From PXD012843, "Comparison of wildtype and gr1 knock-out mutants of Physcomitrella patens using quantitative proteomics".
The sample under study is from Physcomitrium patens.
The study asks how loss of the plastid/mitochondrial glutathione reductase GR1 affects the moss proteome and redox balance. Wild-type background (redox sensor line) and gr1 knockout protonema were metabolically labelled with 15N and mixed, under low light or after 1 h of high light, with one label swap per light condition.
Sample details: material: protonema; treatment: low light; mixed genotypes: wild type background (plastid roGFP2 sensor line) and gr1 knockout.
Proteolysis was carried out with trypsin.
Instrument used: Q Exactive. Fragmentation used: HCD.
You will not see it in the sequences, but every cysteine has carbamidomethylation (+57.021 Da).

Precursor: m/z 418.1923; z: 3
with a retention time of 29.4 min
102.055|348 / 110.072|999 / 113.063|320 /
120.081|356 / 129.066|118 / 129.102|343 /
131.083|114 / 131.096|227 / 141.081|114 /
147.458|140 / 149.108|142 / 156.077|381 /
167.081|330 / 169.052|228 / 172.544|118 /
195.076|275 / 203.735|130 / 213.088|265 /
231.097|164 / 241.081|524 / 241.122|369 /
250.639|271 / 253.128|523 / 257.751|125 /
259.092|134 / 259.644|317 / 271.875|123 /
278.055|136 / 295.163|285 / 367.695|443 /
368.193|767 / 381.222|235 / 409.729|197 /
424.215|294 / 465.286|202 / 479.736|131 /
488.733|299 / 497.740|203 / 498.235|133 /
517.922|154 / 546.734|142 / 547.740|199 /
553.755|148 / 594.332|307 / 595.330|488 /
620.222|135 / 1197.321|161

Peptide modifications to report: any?
Modifications to report: none.

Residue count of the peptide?
Peptide length = 10 residues.

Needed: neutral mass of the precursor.
The calculation (m/z − 1.00728) × 3 returns 1251.555 Da.

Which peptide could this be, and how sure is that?
EEEEFAHKPH (near certain, 99%)

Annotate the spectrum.
a1: 102.06
Imm-H: 110.07
Imm-F: 120.08
y1: 156.08
a2: 231.10
b2-H2O: 241.08
y2: 253.13
b2: 259.09
y4²⁺: 259.64
y5²⁺: 295.16
y3: 381.22
y7-H2O²⁺: 424.22
y8-H2O²⁺: 488.73
y8²⁺: 497.74
y9-NH3²⁺: 553.76

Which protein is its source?
30S ribosomal protein S3, chloroplastic (LOC112286820, A9RUL6), residues 215 to 224; it is shared, with other genes numbering 1.

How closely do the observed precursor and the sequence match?
The deviation from the calculated m/z of 418.1913 is +2.4 ppm.

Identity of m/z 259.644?
The annotation at m/z 259.644 is y4²⁺, which stands for the last 4 residues (HKPH), charge 2+.

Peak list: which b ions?
b2.